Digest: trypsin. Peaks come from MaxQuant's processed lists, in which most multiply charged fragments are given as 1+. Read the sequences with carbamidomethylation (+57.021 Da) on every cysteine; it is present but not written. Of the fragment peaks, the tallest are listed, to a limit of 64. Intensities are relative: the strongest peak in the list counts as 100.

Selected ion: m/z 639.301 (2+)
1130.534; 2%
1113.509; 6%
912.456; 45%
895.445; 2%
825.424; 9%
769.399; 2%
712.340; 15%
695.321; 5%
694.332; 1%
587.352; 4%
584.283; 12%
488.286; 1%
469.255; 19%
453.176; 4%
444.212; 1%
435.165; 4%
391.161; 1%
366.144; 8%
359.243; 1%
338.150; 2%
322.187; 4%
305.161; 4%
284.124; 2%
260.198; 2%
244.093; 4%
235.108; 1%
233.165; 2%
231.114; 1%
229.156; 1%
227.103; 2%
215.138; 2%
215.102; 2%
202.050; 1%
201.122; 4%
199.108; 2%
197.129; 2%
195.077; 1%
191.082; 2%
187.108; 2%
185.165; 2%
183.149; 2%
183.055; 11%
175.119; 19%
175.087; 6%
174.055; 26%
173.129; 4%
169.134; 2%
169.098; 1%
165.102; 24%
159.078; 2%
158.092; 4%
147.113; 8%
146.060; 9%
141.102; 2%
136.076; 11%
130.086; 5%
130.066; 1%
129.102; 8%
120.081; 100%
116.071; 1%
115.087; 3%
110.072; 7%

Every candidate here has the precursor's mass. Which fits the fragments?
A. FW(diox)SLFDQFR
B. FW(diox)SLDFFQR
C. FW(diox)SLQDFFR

Which one? C, FW(diox)SLQDFFR. Ion types: b and y; matched: 8 for A, 7 for B and 10 for C.

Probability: 0.90
Identified fragments: [(120.081, "imm. F"), (912.456, "y7"), (469.255, "y3"), (175.119, "y1"), (712.340, "y5"), (584.283, "y4"), (825.424, "y6"), (366.144, "b2"), (695.321, "y5-17"), (453.176, "b3"), (201.122, "int. SL"), (322.187, "y2"), (158.092, "y1-17"), (305.161, "y2-17"), (435.165, "b3-18"), (244.093, "int. QD"), (173.129, "int. SL-28"), (1130.534, "y8"), (338.150, "a2"), (391.161, "int. QDF")]